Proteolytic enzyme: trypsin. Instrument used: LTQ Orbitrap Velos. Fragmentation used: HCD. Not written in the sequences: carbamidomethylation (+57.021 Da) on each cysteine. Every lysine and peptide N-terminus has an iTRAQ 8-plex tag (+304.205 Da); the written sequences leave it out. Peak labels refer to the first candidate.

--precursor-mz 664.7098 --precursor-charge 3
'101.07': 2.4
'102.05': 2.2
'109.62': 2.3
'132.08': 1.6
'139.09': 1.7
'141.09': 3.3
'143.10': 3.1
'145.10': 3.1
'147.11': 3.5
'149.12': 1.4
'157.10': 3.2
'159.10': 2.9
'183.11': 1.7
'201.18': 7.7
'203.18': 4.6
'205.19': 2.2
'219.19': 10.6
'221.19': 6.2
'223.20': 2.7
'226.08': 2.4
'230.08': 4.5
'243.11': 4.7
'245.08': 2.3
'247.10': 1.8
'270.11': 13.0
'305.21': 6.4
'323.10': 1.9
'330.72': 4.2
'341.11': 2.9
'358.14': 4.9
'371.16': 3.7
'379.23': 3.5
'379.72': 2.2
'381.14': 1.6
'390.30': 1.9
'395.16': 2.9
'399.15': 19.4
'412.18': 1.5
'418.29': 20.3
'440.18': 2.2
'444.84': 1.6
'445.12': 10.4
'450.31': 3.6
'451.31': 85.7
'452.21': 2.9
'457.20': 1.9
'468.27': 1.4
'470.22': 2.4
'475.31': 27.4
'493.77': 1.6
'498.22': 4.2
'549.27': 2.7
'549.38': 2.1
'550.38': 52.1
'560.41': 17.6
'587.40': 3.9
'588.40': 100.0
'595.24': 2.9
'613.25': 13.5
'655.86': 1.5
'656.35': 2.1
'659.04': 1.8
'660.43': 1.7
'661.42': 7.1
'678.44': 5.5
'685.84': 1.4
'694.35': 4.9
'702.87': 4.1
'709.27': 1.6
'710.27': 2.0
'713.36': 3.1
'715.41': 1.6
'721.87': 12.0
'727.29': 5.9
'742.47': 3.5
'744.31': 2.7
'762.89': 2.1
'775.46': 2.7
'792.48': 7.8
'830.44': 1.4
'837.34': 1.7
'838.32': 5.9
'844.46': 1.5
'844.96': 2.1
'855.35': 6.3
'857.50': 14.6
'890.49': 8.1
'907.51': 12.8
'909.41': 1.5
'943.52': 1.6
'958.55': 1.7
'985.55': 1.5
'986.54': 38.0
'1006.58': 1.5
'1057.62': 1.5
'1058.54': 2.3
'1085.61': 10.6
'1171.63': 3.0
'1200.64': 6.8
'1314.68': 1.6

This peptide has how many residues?
Residues: 13.

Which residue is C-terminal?
Lysine, K.

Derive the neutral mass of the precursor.
Taking the proton mass 1.00728 off the m/z and then multiplying by 3 gives 1991.108 Da.

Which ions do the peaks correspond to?
- y1, 451.31
- y2, 550.38
- y3, 678.44
- y4, 792.48
- y5, 907.51
- y6, 1006.58
- y10^2, 702.87
- b1, 418.29
- b2, 475.31
- b3, 588.40
- b5, 742.47
- b6, 857.50
- b7, 986.54
- b8, 1085.61
- b9, 1200.64
- b10, 1314.68
- y3-18, 660.43
- y3-17, 661.42
- y4-17, 775.46
- y5-17, 890.49
- y10-17^2, 694.35
- a1, 390.30
- a3, 560.41
- a7, 958.55
- a8, 1057.62
- precursor-17^3, 659.04
- int. DN, 230.08
- int. NQ, 243.11
- int. DE, 245.08
- int. PGD, 270.11
- int. DNQ, 358.14
- int. PGDE, 399.15
- int. VDNQ, 457.20
- int. PGDEV, 498.22
- int. PGDEVD, 613.25
- imm. Q, 101.07
- imm. E, 102.05
- tag ion, 305.21

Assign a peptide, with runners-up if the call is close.
LGLPGDEVDNQVK
How sure: 0.99

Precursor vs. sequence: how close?
The calculated value is m/z 664.7122, and the resulting error is -3.7 ppm.

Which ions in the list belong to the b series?
b1, b2, b3, b5, b6, b7, b8, b9 and b10.

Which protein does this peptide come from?
DNA-dependent protein kinase catalytic subunit (Prkdc, D3ZTN0, Rattus norvegicus), residues 2703 to 2715 (other genes whose proteins hold it: 1).

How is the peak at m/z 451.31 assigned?
It is y1 at m/z 451.31: the last residue (K), charge 1+.